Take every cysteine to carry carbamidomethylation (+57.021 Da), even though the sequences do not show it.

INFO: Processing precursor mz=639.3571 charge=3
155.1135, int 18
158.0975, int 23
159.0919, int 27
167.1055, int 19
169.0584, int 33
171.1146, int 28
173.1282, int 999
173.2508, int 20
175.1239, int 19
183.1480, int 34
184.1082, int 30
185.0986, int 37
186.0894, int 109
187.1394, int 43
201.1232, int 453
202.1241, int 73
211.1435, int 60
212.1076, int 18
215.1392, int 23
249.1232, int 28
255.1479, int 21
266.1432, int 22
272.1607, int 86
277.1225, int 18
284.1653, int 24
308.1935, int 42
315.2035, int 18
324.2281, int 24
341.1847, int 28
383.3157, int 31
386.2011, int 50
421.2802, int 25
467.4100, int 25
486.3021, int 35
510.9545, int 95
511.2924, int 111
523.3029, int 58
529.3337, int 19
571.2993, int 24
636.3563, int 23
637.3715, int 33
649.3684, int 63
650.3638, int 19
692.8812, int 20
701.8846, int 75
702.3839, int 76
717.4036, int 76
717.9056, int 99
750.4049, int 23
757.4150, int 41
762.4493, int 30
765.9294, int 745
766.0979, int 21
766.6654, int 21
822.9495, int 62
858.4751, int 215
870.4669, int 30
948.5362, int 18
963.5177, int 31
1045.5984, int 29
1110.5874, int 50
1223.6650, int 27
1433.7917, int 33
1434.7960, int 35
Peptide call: TVANPPLIFNVNWFRK
Probability correct: 0.99
Alternatives: n/a
PTMs: none
Chemical formula: C92H138N24O21
Monoisotopic mass: 1915.0468 Da
Error: +1.4 ppm
Explained intensity: 70%
Taxon: Akkermansia muciniphila
Neutral mass: 1915.049 Da
Peak annotations:
636.3563 → y4
750.4049 → y5 +N
963.5177 → y7 +NV
1110.5874 → y8 +F
1223.6650 → y9 +I
1433.7917 → y11 +PL
717.4036 → y11^2+
765.9294 → y12^2+ +P
822.9495 → y13^2+ +N
858.4751 → y14^2+ +A
201.1232 → b2 +TV
272.1607 → b3 +A
386.2011 → b4 +N
757.4150 → y12-17^2+
173.1282 → a2
183.1480 → PL-28 internal
211.1435 → PL internal
308.1935 → PPL internal
324.2281 → PLI internal
421.2802 → PPLI internal
159.0919 → W immonium
202.1241 → b2 13C
717.9056 → y11^2+ 13C
1434.7960 → y11 13C

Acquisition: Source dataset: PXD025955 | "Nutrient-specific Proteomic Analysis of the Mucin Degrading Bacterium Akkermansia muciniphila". The sample analysed here came from Akkermansia muciniphila ATCC BAA-835. The sample: strain: ATCC BAA-835; material: whole cells. The protease here was trypsin.